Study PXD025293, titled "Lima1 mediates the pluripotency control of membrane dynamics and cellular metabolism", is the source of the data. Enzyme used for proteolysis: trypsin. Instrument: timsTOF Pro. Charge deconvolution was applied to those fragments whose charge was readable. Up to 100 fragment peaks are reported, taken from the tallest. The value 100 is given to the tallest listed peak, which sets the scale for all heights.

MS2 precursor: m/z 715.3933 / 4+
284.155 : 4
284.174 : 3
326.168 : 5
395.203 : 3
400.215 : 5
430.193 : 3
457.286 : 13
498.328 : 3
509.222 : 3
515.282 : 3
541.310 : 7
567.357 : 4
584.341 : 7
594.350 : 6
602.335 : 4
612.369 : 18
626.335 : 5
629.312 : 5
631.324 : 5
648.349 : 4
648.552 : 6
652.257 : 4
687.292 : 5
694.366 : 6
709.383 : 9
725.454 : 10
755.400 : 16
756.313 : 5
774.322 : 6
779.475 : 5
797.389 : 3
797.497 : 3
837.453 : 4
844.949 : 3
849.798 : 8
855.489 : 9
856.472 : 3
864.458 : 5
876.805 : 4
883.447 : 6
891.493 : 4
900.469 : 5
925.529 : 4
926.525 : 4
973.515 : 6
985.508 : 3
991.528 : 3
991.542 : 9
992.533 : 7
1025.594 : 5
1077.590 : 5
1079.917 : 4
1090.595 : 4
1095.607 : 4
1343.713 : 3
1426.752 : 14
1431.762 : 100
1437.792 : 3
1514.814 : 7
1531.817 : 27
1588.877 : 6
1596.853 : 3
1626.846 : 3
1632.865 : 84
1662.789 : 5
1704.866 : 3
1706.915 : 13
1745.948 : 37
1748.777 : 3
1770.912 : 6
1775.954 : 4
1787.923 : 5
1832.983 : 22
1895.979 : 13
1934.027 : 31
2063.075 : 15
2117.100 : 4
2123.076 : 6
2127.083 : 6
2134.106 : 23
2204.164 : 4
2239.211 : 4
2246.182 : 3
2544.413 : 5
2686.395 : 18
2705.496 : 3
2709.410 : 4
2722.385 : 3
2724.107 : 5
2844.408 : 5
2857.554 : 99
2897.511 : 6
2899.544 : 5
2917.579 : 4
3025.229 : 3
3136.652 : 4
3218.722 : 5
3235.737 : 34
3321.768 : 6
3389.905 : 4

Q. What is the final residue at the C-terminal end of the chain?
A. K = lysine.

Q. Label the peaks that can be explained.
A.
* 284.174 = y2
* 541.310 = y5
* 755.400 = y7
* 991.528 = y9
* 1090.595 = y10
* 1531.817 = y14
* 1632.865 = y15
* 1745.948 = y16
* 1832.983 = y17
* 1934.027 = y18
* 2063.075 = y19
* 2134.106 = y20
* 498.328 = b5
* 612.369 = b6
* 725.454 = b7
* 925.529 = b9
* 973.515 = y9-H2O
* 1095.607 = b11-H2O
* 395.203 = internal SGLH
* 400.215 = internal LATN
* 430.193 = internal TVND
* 926.525 = b9 M+1

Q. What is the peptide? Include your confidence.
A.
1. IVLATNIAETSITVNDIVHVVDSGLHK - very strong

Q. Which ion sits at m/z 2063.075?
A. m/z 2063.075 represents y19, namely the last 19 residues (ETSITVNDIVHVVDSGLHK), charge 1+.

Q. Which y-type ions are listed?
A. y2, y5, y7, y9, y10, y14, y15, y16, y17, y18, y19 and y20.